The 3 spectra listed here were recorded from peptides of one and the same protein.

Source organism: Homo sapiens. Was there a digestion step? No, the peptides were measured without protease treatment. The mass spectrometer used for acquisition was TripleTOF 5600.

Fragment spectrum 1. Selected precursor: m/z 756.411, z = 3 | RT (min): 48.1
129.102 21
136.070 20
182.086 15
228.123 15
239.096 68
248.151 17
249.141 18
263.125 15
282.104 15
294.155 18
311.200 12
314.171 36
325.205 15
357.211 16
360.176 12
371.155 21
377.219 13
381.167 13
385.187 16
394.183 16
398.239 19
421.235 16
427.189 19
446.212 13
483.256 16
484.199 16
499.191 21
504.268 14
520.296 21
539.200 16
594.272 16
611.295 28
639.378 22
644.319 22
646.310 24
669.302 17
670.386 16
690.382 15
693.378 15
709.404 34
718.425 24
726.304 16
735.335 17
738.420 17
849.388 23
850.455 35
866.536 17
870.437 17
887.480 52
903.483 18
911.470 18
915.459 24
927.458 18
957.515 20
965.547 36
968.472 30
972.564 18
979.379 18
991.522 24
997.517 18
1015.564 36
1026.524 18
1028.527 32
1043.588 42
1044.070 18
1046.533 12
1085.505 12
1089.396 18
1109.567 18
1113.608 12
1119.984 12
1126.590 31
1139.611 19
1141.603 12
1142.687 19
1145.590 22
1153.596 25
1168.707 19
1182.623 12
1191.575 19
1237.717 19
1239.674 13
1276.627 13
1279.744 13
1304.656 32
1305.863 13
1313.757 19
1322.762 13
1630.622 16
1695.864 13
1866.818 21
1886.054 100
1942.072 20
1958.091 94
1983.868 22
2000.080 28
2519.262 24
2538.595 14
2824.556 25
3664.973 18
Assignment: DETVSRQVLIYLARELAAGY
Match confidence: 99%
Could also be: nothing close
Explained peaks:
* 182.086 = y1
* 239.096 = y2
* 314.171 = internal-ELA
* 381.167 = y4
* 427.189 = b4-H2O
* 644.319 = b11-NH3^2+
* 709.404 = b12^2+
* 850.455 = y8
* 887.480 = b15^2+
* 903.483 = y16-NH3^2+
* 915.459 = b8
* 1028.527 = b9
* 1043.588 = b19^2+
* 1109.567 = y10-NH3
* 1126.590 = y10
* 1141.603 = b10
* 1239.674 = y11
* 1304.656 = b11
* 1958.091 = b17

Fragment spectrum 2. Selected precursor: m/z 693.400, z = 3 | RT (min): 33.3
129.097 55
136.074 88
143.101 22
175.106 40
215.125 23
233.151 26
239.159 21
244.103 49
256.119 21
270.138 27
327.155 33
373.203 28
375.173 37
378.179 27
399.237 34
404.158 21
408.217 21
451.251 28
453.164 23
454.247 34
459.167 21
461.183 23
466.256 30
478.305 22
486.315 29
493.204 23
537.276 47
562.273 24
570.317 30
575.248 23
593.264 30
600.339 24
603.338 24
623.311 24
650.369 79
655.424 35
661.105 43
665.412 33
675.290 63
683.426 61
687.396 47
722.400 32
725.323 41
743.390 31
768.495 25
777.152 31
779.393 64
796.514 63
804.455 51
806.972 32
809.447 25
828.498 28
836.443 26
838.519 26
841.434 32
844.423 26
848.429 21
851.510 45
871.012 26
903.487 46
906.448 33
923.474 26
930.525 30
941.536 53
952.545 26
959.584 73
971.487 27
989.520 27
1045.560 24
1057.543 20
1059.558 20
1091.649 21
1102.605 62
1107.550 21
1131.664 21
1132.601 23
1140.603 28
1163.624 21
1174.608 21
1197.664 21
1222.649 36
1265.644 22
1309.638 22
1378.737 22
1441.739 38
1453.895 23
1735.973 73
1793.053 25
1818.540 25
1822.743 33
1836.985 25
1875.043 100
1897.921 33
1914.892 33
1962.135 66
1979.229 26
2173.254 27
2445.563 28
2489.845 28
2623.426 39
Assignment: VSRQVLIYLARELAAGYR
Match confidence: 99%
Could also be: nothing close
Explained peaks:
* 136.074 = immonium Y
* 378.179 = y3-NH3
* 399.237 = internal-REL
* 454.247 = b4-NH3
* 466.256 = y4
* 537.276 = y5
* 570.317 = b5
* 650.369 = y6
* 655.424 = a6
* 665.412 = b6-H2O
* 683.426 = b6
* 687.396 = prec-H2O^3+
* 779.393 = y7
* 796.514 = b7
* 804.455 = y14^2+
* 806.972 = b14^2+
* 871.012 = b16^2+
* 941.536 = b8-H2O
* 952.545 = b17^2+
* 959.584 = b8
* 989.520 = y9-NH3
* 1102.605 = y10-NH3
* 1265.644 = y11-NH3
* 1378.737 = y12-NH3
* 1735.973 = y15
* 1875.043 = y16-NH3
* 1962.135 = y17-NH3

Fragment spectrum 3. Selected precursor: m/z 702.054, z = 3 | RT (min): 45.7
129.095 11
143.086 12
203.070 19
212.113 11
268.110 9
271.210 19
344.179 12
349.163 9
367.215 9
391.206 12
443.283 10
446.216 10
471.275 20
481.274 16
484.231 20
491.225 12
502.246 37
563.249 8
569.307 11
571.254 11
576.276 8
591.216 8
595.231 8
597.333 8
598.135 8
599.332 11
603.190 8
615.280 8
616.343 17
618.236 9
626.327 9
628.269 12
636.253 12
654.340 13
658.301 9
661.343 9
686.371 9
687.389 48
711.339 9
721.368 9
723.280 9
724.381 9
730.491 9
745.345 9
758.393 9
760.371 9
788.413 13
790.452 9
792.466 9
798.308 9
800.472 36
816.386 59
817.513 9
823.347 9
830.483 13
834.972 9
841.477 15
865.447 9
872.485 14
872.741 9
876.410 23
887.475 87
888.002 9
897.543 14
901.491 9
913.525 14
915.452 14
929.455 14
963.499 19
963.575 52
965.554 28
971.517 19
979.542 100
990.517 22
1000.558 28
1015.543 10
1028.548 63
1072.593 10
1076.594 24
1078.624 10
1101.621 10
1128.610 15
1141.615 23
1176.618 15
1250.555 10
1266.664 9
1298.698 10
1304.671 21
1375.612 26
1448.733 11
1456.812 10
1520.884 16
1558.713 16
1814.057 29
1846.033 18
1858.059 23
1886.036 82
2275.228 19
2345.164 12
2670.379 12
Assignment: DETVSRQVLIYLARELAAG
Match confidence: 99%
Could also be: nothing close
Explained peaks:
* 471.275 = internal-VSRQ
* 599.332 = y6-NH3
* 616.343 = y6
* 687.389 = y7
* 800.472 = y8
* 816.386 = b7
* 830.483 = y15^2+
* 887.475 = b15^2+
* 915.452 = b8
* 963.499 = y9
* 979.542 = b17^2+
* 1028.548 = b9
* 1076.594 = y10
* 1141.615 = b10
* 1304.671 = b11

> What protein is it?
Carboxypeptidase D (CPD, O75976).

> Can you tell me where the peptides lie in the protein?
DETVSRQVLIYLARELAAG (141-159), DETVSRQVLIYLARELAAGY (141-160), VSRQVLIYLARELAAGYR (144-161).

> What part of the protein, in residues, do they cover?
Of the 1380 residues in the protein, the peptides cover 21, or 2%.